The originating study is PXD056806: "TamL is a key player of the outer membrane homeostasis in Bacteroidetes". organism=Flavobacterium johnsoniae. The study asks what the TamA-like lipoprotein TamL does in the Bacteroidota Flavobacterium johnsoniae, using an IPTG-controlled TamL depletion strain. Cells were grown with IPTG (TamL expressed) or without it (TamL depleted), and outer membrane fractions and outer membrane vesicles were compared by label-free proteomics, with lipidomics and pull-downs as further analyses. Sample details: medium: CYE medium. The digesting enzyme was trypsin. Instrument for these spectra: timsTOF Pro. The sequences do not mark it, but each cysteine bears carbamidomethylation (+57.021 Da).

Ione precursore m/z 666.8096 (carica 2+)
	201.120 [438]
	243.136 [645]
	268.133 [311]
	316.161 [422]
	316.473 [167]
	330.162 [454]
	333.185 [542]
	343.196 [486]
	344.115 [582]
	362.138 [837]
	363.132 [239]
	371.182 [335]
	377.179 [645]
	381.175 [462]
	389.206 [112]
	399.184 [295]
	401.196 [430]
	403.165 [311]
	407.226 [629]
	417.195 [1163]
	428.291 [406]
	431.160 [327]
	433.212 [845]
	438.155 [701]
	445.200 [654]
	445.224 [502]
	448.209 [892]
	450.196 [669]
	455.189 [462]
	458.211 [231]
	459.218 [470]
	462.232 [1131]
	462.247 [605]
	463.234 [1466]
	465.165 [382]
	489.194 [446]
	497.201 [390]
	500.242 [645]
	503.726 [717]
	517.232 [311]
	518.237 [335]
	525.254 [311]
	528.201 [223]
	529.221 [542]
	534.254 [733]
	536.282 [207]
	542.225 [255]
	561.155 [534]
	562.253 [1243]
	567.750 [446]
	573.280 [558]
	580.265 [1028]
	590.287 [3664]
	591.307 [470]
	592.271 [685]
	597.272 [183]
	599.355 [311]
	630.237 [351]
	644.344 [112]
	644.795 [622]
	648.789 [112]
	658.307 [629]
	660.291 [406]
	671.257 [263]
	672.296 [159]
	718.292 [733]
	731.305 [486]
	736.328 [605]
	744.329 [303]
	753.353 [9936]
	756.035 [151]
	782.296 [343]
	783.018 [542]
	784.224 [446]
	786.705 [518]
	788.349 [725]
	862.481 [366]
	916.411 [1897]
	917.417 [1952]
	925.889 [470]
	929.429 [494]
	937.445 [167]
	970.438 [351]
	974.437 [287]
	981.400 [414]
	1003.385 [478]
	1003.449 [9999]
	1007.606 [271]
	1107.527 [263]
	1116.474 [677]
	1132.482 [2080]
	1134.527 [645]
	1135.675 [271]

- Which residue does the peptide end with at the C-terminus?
  Arginine (R)

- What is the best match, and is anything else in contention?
  SLESYYQETGR (0.99)

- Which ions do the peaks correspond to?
  b2 at 201.120; y3-NH3 at 316.161; b3 at 330.162; y3 at 333.185; y6 2+ at 377.179; b4-H2O at 399.184; b4 at 417.195; y4-NH3 at 445.200; y7-NH3 2+ at 450.196; internal YYQ at 455.189; y4 at 462.232; internal SYYQ at 542.225; b5-H2O at 562.253; b5 at 580.265; y5 at 590.287; parent-NH3 2+ at 658.307; y6-NH3 at 736.328; y6 at 753.353; y7 at 916.411; y7 isotope at 917.417; y8 at 1003.449; y9 at 1132.482

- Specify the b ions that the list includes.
  b2, b3, b4 and b5.

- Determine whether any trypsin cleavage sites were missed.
  Count: 0.

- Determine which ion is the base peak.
  The signal at m/z 1003.449 is annotated y8: the last 8 residues (SYYQETGR), charge 1+.